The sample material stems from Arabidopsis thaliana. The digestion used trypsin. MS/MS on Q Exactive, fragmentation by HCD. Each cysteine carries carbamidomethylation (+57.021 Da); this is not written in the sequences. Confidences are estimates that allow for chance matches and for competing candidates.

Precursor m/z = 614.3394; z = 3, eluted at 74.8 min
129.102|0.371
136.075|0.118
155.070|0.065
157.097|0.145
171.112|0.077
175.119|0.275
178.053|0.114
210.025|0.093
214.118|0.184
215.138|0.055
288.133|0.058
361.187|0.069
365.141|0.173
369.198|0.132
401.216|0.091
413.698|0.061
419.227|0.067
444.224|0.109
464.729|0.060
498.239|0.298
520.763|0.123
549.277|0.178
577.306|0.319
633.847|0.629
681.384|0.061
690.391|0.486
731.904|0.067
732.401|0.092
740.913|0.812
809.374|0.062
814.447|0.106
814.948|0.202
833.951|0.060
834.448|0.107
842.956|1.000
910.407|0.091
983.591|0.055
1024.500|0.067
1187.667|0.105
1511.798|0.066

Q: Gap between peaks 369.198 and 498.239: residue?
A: Measured gap 129.041 versus residue mass 129.043: a match to glutamate (E).

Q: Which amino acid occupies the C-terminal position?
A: That is arginine (R).

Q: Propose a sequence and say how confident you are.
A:
* [+43.0058]-LGFTIILLTGRDEGHR [fairly high]

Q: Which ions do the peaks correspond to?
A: a1 129.102, b1 157.097, y1 175.119, b2 214.118, TI internal 215.138, b3 361.187, y3 369.198, y7²⁺ 413.698, GFTI internal 419.227, b4-H2O 444.224, y4 498.239, y9²⁺ 520.763, y10²⁺ 577.306, y11²⁺ 633.847, y12-H2O²⁺ 681.384, y12²⁺ 690.391, y13-H2O²⁺ 731.904, y13-NH3²⁺ 732.401, y13²⁺ 740.913, y14²⁺ 814.447, y14²⁺+i 814.948, b15²⁺ 833.951, y15-NH3²⁺ 834.448, y15²⁺ 842.956, y8-NH3 910.407

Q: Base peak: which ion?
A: What appears at m/z 842.956 is y15²⁺, namely the last 15 residues (GFTIILLTGRDEGHR), charge 2+.

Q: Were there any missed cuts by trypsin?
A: It contains 1, located after R11.